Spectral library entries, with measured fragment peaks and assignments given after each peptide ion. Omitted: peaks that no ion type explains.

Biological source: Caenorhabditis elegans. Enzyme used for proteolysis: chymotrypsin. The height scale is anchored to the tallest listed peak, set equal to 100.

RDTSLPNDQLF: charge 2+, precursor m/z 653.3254
120.081[15] "imm(F)"|166.086[13] "y1+"|
183.113[2] "internal-SL-H2O"|201.123[4] "internal-SL"|
212.103[13] "internal-PN"|217.082[2] "internal-DT"|
230.077[2] "internal-ND"|244.093[7] "internal-DQ"|
272.137[2] "b2+"|279.170[8] "y2+"|
327.130[33] "internal-PND"|358.136[2] "internal-NDQ"|
373.181[2] "b3+"|432.220[3] "a4+"|
450.216[5] "b8++"|455.189[14] "internal-PNDQ"|
460.217[12] "b4+"|545.306[36] "a5+"|
555.287[5] "b5-H2O+"|568.274[5] "internal-PNDQL"|
570.789[3] "b10++"|573.300[100] "b5+"|
756.404[2] "a7+"|784.397[15] "b7+"|
882.401[5] "b8-NH3+"|899.425[52] "b8+"|
999.485[5] "a9+"|1010.461[4] "b9-NH3+"|
1027.482[35] "b9+"|1112.575[4] "a10+"|
1140.566[3] "b10+"
Reliability: 99%

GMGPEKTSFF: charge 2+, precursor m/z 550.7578
104.053[3] "imm(M)"|120.081[100] "imm(F)"|
127.087[12] "internal-GP-CO"|155.082[16] "internal-GP"|
161.075[45] "a2+"|166.087[88] "y1+"|
189.069[25] "b2+"|199.108[5] "internal-PE-CO"|
207.113[8] "internal-SF-CO"|227.103[13] "internal-PE"|
230.150[2] "internal-KT"|235.108[5] "internal-SF"|
240.135[12] "internal-EK-H2O"|246.091[7] "b3+"|
258.145[4] "internal-EK"|266.114[3] "internal-GPE-H2O"|
284.125[23] "internal-GPE"|313.155[15] "y2+"|
355.198[17] "internal-PEK"|412.220[22] "internal-GPEK"|
419.211[3] "y7-H2O++"|454.176[2] "b5-H2O+"|
456.247[3] "internal-PEKT"|464.251[5] "internal-KTSF"|
472.187[4] "b5+"|543.276[3] "internal-PEKTS"|
629.331[17] "y5+"|683.320[3] "b7-H2O+"|
690.347[7] "internal-PEKTSF"|701.332[3] "b7+"|
740.363[5] "y6-H2O+"|758.372[13] "y6+"|
770.351[10] "b8-H2O+"|788.362[14] "b8+"|
855.426[28] "y7+"|894.438[3] "y8-H2O+"|
907.433[2] "a9+"|912.445[16] "y8+"|
917.418[5] "b9-H2O+"|935.429[9] "b9+"
Reliability: 99%

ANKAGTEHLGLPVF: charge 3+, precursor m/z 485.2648
166.087[100] "y1+"|169.061[5] "b2-NH3+"|
169.134[20] "internal-PV-CO"|171.113[2] "internal-LG"|
186.088[10] "b2+"|197.129[4] "internal-PV"|
243.146[4] "internal-NK"|251.152[2] "internal-HL"|
265.156[3] "y2+"|296.173[2] "b3-H2O+"|
297.156[4] "b3-NH3+"|308.172[3] "internal-HLG"|
314.183[2] "b3+"|367.209[6] "b4-H2O+"|
385.221[9] "b4+"|421.257[2] "internal-HLGL"|
425.177[1] "internal-GTEH"|437.216[3] "internal-EHLG"|
442.240[2] "b5+"|452.737[3] "b9-H2O++"|
457.278[2] "y4-H2O+"|543.289[3] "b6+"|
654.326[3] "b7-H2O+"|672.332[5] "b7+"|
781.397[13] "a8+"|791.379[2] "b8-H2O+"|
792.365[4] "b8-NH3+"|809.391[35] "b8+"|
894.480[10] "a9+"|922.476[12] "b9+"|
961.485[8] "b10-H2O+"|962.470[3] "b10-NH3+"|
979.497[69] "b10+"|1064.587[57] "a11+"|
1074.573[4] "b11-H2O+"|1092.580[44] "b11+"
Reliability: 99%